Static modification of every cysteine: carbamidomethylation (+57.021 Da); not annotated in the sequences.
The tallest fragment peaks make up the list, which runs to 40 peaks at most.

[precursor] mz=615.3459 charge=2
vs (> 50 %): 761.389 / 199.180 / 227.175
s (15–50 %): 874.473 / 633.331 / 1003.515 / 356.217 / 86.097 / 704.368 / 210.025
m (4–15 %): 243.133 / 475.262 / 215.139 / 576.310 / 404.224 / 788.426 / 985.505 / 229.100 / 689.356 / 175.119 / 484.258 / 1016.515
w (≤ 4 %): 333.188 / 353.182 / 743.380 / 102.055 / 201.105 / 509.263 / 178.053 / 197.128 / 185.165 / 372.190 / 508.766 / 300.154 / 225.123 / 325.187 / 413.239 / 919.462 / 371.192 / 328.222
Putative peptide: LLELGAGTAAASR
Certainty: confident
Modifications: none
Chemical formula: C52H92N16O18
Protein match: Pyochelin synthetase PchF (pchF, Q9HWG4)
Position in protein: 1161-1173
Measured neutral mass: 1228.677 Da
Marked peaks:
mz,ion
86.097,imm. L/I
102.055,imm. E
175.119,y1
199.180,a2
215.139,LE-CO internal
225.123,LE-H2O internal
227.175,b2
243.133,LE internal
300.154,ELG internal
328.222,a3
333.188,y3
356.217,b3
371.192,ELGA internal
372.190,y9-H2O++
404.224,y4
413.239,LELG internal
475.262,y5
576.310,y6
633.331,y7
704.368,y8
743.380,y9-H2O
761.389,y9
874.473,y10
985.505,y11-H2O
1003.515,y11

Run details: In terms of species, the sample is from Pseudomonas aeruginosa PAO1. Conditions of this sample: strain: PAO1; material: cell lysate; medium: iron-starvation medium. For digestion, trypsin was used. Acquired on Q Exactive.